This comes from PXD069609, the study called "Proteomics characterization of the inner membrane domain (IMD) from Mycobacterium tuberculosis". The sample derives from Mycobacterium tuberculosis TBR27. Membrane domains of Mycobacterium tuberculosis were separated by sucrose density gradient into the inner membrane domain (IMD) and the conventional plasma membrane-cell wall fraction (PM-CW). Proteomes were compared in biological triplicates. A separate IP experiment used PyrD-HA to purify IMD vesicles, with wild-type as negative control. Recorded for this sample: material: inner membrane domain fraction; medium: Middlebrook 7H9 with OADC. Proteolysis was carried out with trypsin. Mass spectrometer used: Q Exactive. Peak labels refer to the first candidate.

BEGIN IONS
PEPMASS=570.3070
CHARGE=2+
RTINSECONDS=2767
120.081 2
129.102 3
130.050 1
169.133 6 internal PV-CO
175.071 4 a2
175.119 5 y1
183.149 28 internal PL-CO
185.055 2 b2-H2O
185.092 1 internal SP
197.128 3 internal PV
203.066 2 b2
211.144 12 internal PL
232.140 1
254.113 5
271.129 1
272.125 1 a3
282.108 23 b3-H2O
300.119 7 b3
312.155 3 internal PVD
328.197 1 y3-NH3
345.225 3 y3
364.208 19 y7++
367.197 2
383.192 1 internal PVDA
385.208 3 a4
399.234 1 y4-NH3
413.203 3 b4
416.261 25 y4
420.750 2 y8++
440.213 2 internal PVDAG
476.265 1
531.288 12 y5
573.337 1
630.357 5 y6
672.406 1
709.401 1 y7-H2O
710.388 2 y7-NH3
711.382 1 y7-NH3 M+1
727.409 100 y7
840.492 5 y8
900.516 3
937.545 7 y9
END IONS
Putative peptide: DSPLPVDAGIR, 99%
Molecular formula: C49H82N14O17; Monoisotopic mass: 1138.5982 Da; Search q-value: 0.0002; Taxon: Mycobacterium tuberculosis; Neutral mass: 1138.599 Da